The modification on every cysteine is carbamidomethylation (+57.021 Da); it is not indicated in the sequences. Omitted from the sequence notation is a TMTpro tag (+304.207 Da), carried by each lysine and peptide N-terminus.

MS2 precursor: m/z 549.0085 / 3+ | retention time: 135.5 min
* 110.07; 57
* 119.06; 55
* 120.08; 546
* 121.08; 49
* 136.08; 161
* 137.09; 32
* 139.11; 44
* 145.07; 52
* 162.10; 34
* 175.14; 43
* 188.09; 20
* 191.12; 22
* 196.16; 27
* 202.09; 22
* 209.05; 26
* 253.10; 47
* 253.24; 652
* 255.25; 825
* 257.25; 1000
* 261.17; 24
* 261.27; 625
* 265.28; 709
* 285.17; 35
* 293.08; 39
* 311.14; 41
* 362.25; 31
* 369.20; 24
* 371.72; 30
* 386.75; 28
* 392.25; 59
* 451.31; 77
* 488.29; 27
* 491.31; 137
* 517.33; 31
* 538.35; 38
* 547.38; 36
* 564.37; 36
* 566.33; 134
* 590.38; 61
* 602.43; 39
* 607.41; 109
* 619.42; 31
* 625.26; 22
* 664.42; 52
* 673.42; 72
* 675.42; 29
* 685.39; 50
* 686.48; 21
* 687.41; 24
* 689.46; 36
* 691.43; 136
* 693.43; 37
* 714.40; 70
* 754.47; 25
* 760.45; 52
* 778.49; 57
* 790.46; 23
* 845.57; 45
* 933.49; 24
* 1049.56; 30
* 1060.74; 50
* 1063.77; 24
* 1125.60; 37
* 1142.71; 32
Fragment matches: y1 +K (451.31), y3 +GV (607.41), y4 +F (754.47), b1 +S (392.25), b2 +V (491.31), b3 +V (590.38), b4 +T (691.43), b4-H2O (673.42), b5-H2O (760.45), immonium F (120.08), immonium F 13C (121.08)
ID: SVVTSIFGVK
Estimated probability: 99%
Other possibilities: none
Modifications: only the fixed ones | Formula: C64[13C]14H131N13[15N]4O20 | Share of listed intensity explained: 19% | Bond coverage: 7 of 9 | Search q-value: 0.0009 | Order taken from the database: S5-I6, G8-V9

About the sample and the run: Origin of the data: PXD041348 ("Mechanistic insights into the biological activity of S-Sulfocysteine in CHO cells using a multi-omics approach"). The sample material stems from Cricetulus griseus. Recorded for this sample: run type: fraction series; strain: CHO-K1 GS; material: cells; extract: tryptic peptides, high pH reversed-phase fraction; fraction: fraction 4. Proteins were cut into peptides with trypsin. Run on timsTOF Pro.